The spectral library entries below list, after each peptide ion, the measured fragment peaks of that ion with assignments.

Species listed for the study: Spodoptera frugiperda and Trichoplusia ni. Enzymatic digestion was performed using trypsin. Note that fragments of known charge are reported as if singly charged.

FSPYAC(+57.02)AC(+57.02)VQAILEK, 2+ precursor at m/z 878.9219
BEGIN PEAKS
- 110.072(281)
- 115.087(75)
- 120.081(581) imm(F)
- 129.102(353) y1-H2O
- 130.065(127)
- 130.086(220) y1-NH3
- 133.043(153) imm(C(cam))
- 133.060(105)
- 136.076(462) imm(Y)
- 147.113(429) y1
- 155.081(94)
- 157.097(90)
- 159.092(517)
- 159.112(207)
- 162.091(53)
- 171.150(56)
- 173.092(50)
- 173.129(50)
- 174.055(54)
- 175.119(325)
- 183.055(67)
- 183.150(71)
- 185.093(95)
- 185.128(65)
- 187.072(118)
- 187.108(216)
- 187.144(114)
- 197.129(52)
- 199.180(55)
- 201.123(74)
- 204.098(91)
- 207.113(237) a2
- 211.144(64)
- 212.103(97)
- 215.139(106)
- 219.149(64)
- 226.119(57)
- 227.175(60)
- 228.134(77)
- 229.119(60)
- 232.075(94)
- 233.129(999)
- 235.107(149) b2
- 238.119(114)
- 240.134(96)
- 242.150(50)
- 243.134(91)
- 244.108(54)
- 256.129(150)
- 258.145(204) y2-H2O
- 261.123(644)
- 276.156(185) y2
- 299.171(60) internal-VQA
- 313.188(53) internal-QAI
- 314.149(78) b3-H2O
- 330.144(62) internal-SPY-H2O
- 332.160(395) b3
- 341.218(76)
- 348.157(74) internal-SPY
- 349.188(55)
- 353.150(57)
- 369.211(79)
- 389.240(312) y3
- 392.106(82) internal-C(+57.02)AC(+57.02)
- 401.181(79)
- 418.265(54)
- 419.194(69) internal-SPYA
- 459.206(105) internal-AC(+57.02)VQ
- 464.198(73)
- 492.193(109) internal-PYAC(+57.02)
- 498.197(62)
- 502.323(134) y4
- 530.238(72)
- 563.225(64) internal-PYAC(+57.02)A
- 571.323(79)
- 572.289(64)
- 573.364(171) y5
- 597.260(148)
- 643.326(83)
- 684.396(57) y6-NH3
- 690.270(113)
- 701.426(129) y6
- 710.348(185)
- 761.310(66)
- 761.869(68) y13²⁺
- 762.387(74)
- 800.486(126) y7
- 815.511(52)
- 823.435(164)
- 936.514(51)
- 950.394(52)
- 960.524(211) y8
- 972.538(55)
- 1021.419(171)
- 1022.446(50)
- 1031.554(280) y9
- 1051.531(60)
- 1191.586(390) y10
- 1262.623(473) y11
- 1425.689(143) y12
END PEAKS
Confidence: 0.99

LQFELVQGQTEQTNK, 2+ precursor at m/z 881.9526
BEGIN PEAKS
- 110.072(124)
- 120.081(189) imm(F)
- 129.066(37)
- 129.103(178) y1-H2O
- 130.087(57) y1-NH3
- 131.118(409)
- 136.076(116)
- 147.113(106) y1
- 169.098(50)
- 175.119(121)
- 185.165(68) internal-LV-CO
- 186.088(46) internal-QG
- 195.076(40)
- 197.129(41)
- 201.124(70)
- 208.096(74)
- 212.104(44) internal-QT-H2O
- 213.087(32)
- 213.160(55) internal-LV
- 214.155(46) a2
- 215.139(32) internal-EL-CO
- 225.123(257) b2-NH3
- 226.119(54)
- 228.135(54) internal-VQ
- 229.117(39)
- 230.078(42)
- 230.112(47) internal-QT
- 232.140(39)
- 242.150(999) b2
- 243.134(65) internal-EL
- 244.130(45) y2-NH3
- 248.141(33) internal-QF-CO
- 249.123(84) internal-FE-CO
- 259.108(61) internal-FE-H2O
- 261.156(154) y2
- 276.134(86) internal-QF
- 277.119(470) internal-FE
- 296.197(38)
- 297.119(40)
- 310.212(42)
- 324.190(38)
- 341.218(52) internal-LVQ
- 345.177(39) y3-NH3
- 359.155(75) internal-QTE
- 362.204(226) y3
- 380.158(46)
- 388.150(129)
- 389.219(170) b3
- 390.202(373) internal-FEL
- 398.168(69)
- 405.177(146) internal-QFE
- 429.180(56)
- 455.228(104)
- 472.253(80) y4-H2O
- 473.238(202) y4-NH3
- 483.226(41)
- 489.271(65) internal-FELV
- 490.264(224) y4
- 500.253(82) b4-H2O
- 501.237(144) b4-NH3
- 509.197(76)
- 518.262(247) b4
- 527.212(38)
- 543.326(34)
- 544.237(44)
- 544.326(68)
- 584.267(31)
- 601.294(51) y5-H2O
- 603.357(43)
- 617.333(39)
- 619.307(143) y5
- 630.283(57)
- 631.357(43)
- 646.319(33)
- 720.353(218) y6
- 744.446(74)
- 831.385(54) y7-NH3
- 848.409(52) y7
- 870.381(34)
- 887.416(44) y8-H2O
- 888.405(79) y8-NH3
- 899.435(31)
- 905.432(538) y8
- 945.386(31)
- 998.444(115)
- 1014.477(106)
- 1016.467(430) y9-NH3
- 1027.564(197)
- 1033.491(270) y9
- 1058.479(33)
- 1097.521(53)
- 1115.536(37) y10-NH3
- 1132.561(375) y10
- 1195.522(35)
- 1227.626(37) y11-H2O
- 1245.646(200) y11
- 1356.658(39)
- 1374.699(55) y12
- 1484.773(38)
- 1521.755(142) y13
END PEAKS
Confidence: 0.99

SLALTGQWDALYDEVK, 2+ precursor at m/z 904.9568
BEGIN PEAKS
- 110.072(29)
- 120.081(107)
- 129.066(16)
- 129.102(161) y1-H2O
- 130.065(19)
- 130.086(87) y1-NH3
- 136.076(120) imm(Y)
- 147.113(148) y1
- 156.077(19)
- 157.133(127) internal-LA-CO
- 159.076(37) internal-TG
- 159.092(46) imm(W)
- 169.061(25)
- 169.134(18)
- 173.128(490) a2
- 175.119(114)
- 176.103(33)
- 183.113(38) b2-H2O
- 185.128(142) internal-LA
- 186.087(49) internal-GQ
- 187.071(19) internal-DA
- 187.144(41) internal-LT-CO
- 197.129(33) internal-LT-H2O
- 200.140(20)
- 201.085(18)
- 201.123(914) b2
- 213.087(18)
- 215.139(119) internal-LT
- 227.138(64)
- 228.135(15)
- 228.171(18) y2-H2O
- 229.118(23) internal-EV
- 230.114(19)
- 235.119(19)
- 240.135(18)
- 245.076(63) internal-DE
- 246.181(125) y2
- 254.150(70) b3-H2O
- 268.166(51) internal-ALT-H2O
- 272.160(999) b3
- 284.160(60)
- 286.176(83) internal-ALT
- 287.134(84) internal-TGQ
- 288.202(37)
- 300.156(48) internal-DAL
- 302.171(29)
- 328.183(50)
- 355.197(77)
- 357.213(95) y3-H2O
- 357.251(33) a4
- 367.233(23) b4-H2O
- 373.151(56) internal-WDA
- 373.203(41)
- 375.225(64) y3
- 385.246(44) b4
- 392.182(21) internal-LYD
- 400.220(19) internal-LTGQ
- 408.141(85) internal-YDE
- 412.218(28)
- 413.145(17)
- 450.271(19)
- 463.220(35) internal-DALY
- 468.282(35) b5-H2O
- 473.217(19) internal-TGQW
- 484.177(33)
- 484.240(20)
- 486.233(22) internal-WDAL
- 486.294(37) b5
- 490.251(180) y4
- 492.294(61)
- 507.211(22) internal-YDEV
- 521.224(22) internal-LYDE
- 558.232(22)
- 570.232(23)
- 578.248(22)
- 586.288(17)
- 588.244(26)
- 597.260(17)
- 653.312(299) y5
- 659.278(26)
- 671.315(25)
- 707.290(23)
- 732.403(23)
- 754.353(26)
- 755.337(15)
- 766.399(144) y6
- 772.363(48)
- 806.367(23)
- 837.435(247) y7
- 952.461(222) y8
- 982.471(18)
- 1138.541(279) y9
- 1248.595(21) y10-H2O
- 1249.572(62) y10-NH3
- 1266.588(24)
- 1306.601(24) y11-NH3
- 1323.623(266) y11
- 1424.667(253) y12
- 1477.576(47)
- 1537.754(30) y13
END PEAKS
Confidence: 0.99

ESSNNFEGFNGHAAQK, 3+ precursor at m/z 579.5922
BEGIN PEAKS
- 110.072(282) imm(H)
- 120.081(999) imm(F)
- 126.055(254)
- 127.087(90)
- 129.066(61)
- 129.102(491) y1-H2O
- 130.086(297) y1-NH3
- 136.076(150)
- 139.050(92)
- 144.066(60)
- 147.113(410) y1
- 154.050(51)
- 157.061(85)
- 171.077(317)
- 175.119(238)
- 177.102(175)
- 181.061(101)
- 182.129(52)
- 184.072(113)
- 185.056(58)
- 187.144(111)
- 189.087(187) a2
- 197.128(92)
- 199.071(243) b2-H2O
- 202.082(221)
- 205.097(55)
- 210.124(144)
- 212.067(65)
- 215.139(305)
- 217.082(54) b2
- 229.094(97)
- 230.150(59)
- 234.124(167)
- 238.119(270)
- 240.098(53)
- 240.134(96)
- 243.134(74)
- 245.092(66)
- 249.123(152)
- 257.161(76) y2-H2O
- 258.145(182) y2-NH3
- 262.118(102)
- 277.118(101)
- 299.099(158)
- 309.157(186)
- 314.114(56)
- 316.126(64) internal-SNN
- 326.171(124)
- 334.140(57) internal-FEG
- 337.116(105)
- 337.163(50) internal-GHAA
- 346.210(180) y3
- 355.125(58)
- 399.157(75)
- 401.147(136)
- 410.204(50)
- 417.246(244) y4
- 438.198(193)
- 451.152(54)
- 451.209(69)
- 469.166(61)
- 472.277(247)
- 497.161(146)
- 522.315(124)
- 554.305(181) y5
- 584.258(74)
- 600.370(49)
- 609.348(262)
- 611.327(274) y6
- 624.251(57)
- 644.229(53)
- 655.294(108)
- 695.285(66)
- 701.419(183)
- 708.345(56) y7-NH3
- 722.431(213)
- 725.368(389) y7
- 766.324(95)
- 783.352(63)
- 784.341(85)
- 814.504(78)
- 851.475(175)
- 872.436(132) y8
- 912.426(99)
- 912.435(65) y9-NH3
- 915.551(99)
- 922.513(187)
- 929.458(607) y9
- 1023.474(73)
- 1040.490(293) y10-H2O
- 1058.500(209) y10
- 1062.569(103)
- 1068.494(50)
- 1139.676(51)
- 1142.598(166)
- 1159.630(259)
- 1169.537(59)
- 1205.576(88) y11
- 1244.662(129)
- 1641.796(57)
END PEAKS
Confidence: 0.99

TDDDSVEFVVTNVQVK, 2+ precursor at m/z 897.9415
BEGIN PEAKS
- 120.081(94) imm(F)
- 129.066(94)
- 129.102(145) y1-H2O
- 130.086(169) y1-NH3
- 141.102(76)
- 147.113(310) y1
- 159.113(131) internal-SV-CO
- 169.097(92) internal-SV-H2O
- 171.077(300)
- 183.113(55) internal-VT-H2O
- 185.056(78) internal-DS-H2O
- 186.124(73) internal-NV-CO
- 187.108(150) internal-SV
- 189.087(306) a2
- 199.071(94) b2-H2O
- 200.139(79) internal-VQ-CO
- 201.123(156) internal-VT
- 203.066(181) internal-DS
- 210.124(76)
- 214.119(110) internal-NV
- 216.098(275) internal-TN
- 217.082(761) b2
- 219.150(60) internal-FV-CO
- 228.134(249) internal-VQ
- 229.118(143) internal-VE
- 231.061(390) internal-DD
- 246.181(281) y2
- 247.145(112) internal-FV
- 249.124(72) internal-EF-CO
- 277.118(172) internal-EF
- 284.124(223)
- 298.138(124)
- 300.083(491) internal-DDS-H2O
- 314.098(195) b3-H2O
- 315.166(393) internal-VTN
- 318.093(315) internal-DDS
- 332.109(574) b3
- 342.177(201) internal-NVQ
- 346.088(270) internal-DDD
- 356.229(373) y3-H2O
- 357.212(461) y3-NH3
- 371.156(111)
- 374.240(598) y3
- 376.187(282) internal-VEF
- 386.239(128)
- 399.150(230)
- 414.234(331) internal-VVTN
- 415.109(280)
- 426.194(89)
- 429.126(235) b4-H2O
- 431.178(93) internal-DSVE
- 433.121(147) internal-DDDS
- 443.226(252) internal-TNVQ
- 447.136(557) b4
- 473.309(456) y4
- 475.254(125) internal-VEFV
- 498.147(230)
- 499.136(89)
- 501.184(169)
- 513.300(171)
- 514.176(118)
- 516.158(451) b5-H2O
- 525.265(182)
- 534.168(331) b5
- 542.293(317)
- 570.208(92)
- 570.324(89) y5-NH3
- 587.232(133)
- 587.350(415) y5
- 588.220(100)
- 597.214(185)
- 605.241(94) a6
- 615.226(265) b6-H2O
- 624.336(142)
- 633.235(121) b6
- 641.362(153)
- 643.348(73)
- 645.201(52)
- 660.373(111)
- 671.371(63) y6-NH3
- 672.333(65)
- 688.399(991) y6
- 690.334(51)
- 726.258(79)
- 744.270(139) b7-H2O
- 762.281(105) b7
- 770.437(54) y7-NH3
- 771.401(185)
- 787.467(999) y7
- 789.414(149)
- 873.322(55)
- 886.535(647) y8
- 891.336(84) b8-H2O
- 909.347(58) b8
- 1016.566(62)
- 1033.604(696) y9
- 1144.635(136) y10-H2O
- 1162.647(790) y10
- 1261.718(173) y11
- 1348.751(88) y12
END PEAKS
Confidence: 0.99

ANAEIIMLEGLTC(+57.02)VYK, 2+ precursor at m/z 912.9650
BEGIN PEAKS
- 110.072(102)
- 120.081(282)
- 129.102(242) y1-H2O
- 130.086(132) y1-NH3
- 133.043(55) imm(C(cam))
- 133.061(63)
- 133.086(142)
- 136.076(272) imm(Y)
- 141.066(84)
- 146.060(49)
- 147.113(250) y1
- 158.092(94) a2
- 169.061(148) b2-NH3
- 174.055(137)
- 175.119(158)
- 183.056(107)
- 185.129(56)
- 186.087(999) b2
- 197.129(60) internal-LT-H2O
- 199.181(110) internal-II-CO
- 201.087(357) internal-AE
- 205.064(54)
- 211.144(62)
- 212.103(146)
- 215.139(188) internal-LT
- 217.137(89) internal-IM-CO
- 226.119(55)
- 227.175(130) internal-II
- 228.135(51)
- 232.111(67) internal-C(+57.02)V-CO
- 239.113(48) b3-H2O
- 240.098(83) b3-NH3
- 242.150(59)
- 243.133(275) internal-EI
- 245.132(125) internal-IM
- 254.150(108)
- 257.125(715) b3
- 260.106(121) internal-C(+57.02)V
- 262.086(113) internal-TC(+57.02)
- 270.109(119)
- 298.140(237)
- 299.172(100)
- 310.176(446) y2
- 314.172(304) internal-AEI
- 315.130(241) internal-NAE
- 316.151(86)
- 341.146(293)
- 358.168(290)
- 361.155(114) internal-TC(+57.02)V
- 368.157(98) b4-H2O
- 369.140(452) b4-NH3
- 374.174(99) internal-MLE
- 376.194(107)
- 383.191(106)
- 386.167(735) b4
- 402.217(91)
- 409.248(136) y3
- 411.182(81)
- 428.214(197) internal-NAEI
- 436.219(80)
- 454.231(261)
- 456.170(78)
- 458.169(73)
- 464.213(67)
- 471.255(133) a5
- 481.242(75) b5-H2O
- 482.225(296) b5-NH3
- 499.252(436) b5
- 512.296(69)
- 516.284(50)
- 531.258(67)
- 544.283(93)
- 567.317(109)
- 569.276(460) y4
- 571.259(73)
- 578.323(49)
- 595.314(99) b6-NH3
- 596.290(74)
- 612.340(116) b6
- 613.257(61)
- 630.294(58)
- 657.350(86)
- 660.297(68)
- 670.322(488) y5
- 718.321(53)
- 726.351(70) b7-NH3
- 743.389(73)
- 783.408(124) y6
- 803.427(673)
- 840.428(694) y7
- 846.374(56)
- 918.449(72)
- 951.466(115) y8-H2O
- 969.471(485) y8
- 1065.527(73) y9-NH3
- 1082.556(472) y9
- 1213.595(638) y10
- 1326.679(472) y11
- 1405.721(65)
- 1439.769(137) y12
END PEAKS
Confidence: 0.99